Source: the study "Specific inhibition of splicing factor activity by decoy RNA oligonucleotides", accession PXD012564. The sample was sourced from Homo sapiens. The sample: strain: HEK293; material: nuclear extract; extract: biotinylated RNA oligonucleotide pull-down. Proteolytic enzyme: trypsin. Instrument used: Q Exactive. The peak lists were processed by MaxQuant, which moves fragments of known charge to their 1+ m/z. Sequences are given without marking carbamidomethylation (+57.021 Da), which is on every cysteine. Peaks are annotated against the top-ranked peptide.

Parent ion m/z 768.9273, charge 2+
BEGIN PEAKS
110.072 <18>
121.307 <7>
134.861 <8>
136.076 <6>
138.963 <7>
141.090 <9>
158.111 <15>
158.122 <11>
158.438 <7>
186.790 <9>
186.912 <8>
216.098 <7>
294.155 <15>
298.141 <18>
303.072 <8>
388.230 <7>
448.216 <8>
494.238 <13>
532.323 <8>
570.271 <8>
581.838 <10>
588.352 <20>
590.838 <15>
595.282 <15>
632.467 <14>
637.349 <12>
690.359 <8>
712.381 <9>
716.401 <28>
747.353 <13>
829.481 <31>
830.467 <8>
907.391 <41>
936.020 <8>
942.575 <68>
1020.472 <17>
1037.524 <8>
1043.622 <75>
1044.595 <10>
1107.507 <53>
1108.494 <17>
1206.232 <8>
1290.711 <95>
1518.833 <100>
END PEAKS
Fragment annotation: 388.23 y3, 588.35 y5, 716.40 y6, 829.48 y7, 942.58 y8, 1043.62 y9, 590.84 y10++, 712.38 y12++, 494.24 b4, 595.28 b5, 581.84 y10-H2O++, 1290.71 y11-H2O, 690.36 b6-H2O, 216.10 QS internal, 110.07 imm(H)
Best match: IDQHTLLQSIVNR (confidence 99%)
Modified residues: none; Bonds covered: 8 of 12; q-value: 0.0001; From protein: Trinucleotide repeat-containing gene 6A protein (TNRC6A, Q8NDV7); Residues: 698-710; Precursor neutral mass: 1535.840 Da; Order not shown by the fragments: D2-Q3, S9-I10, V11-R13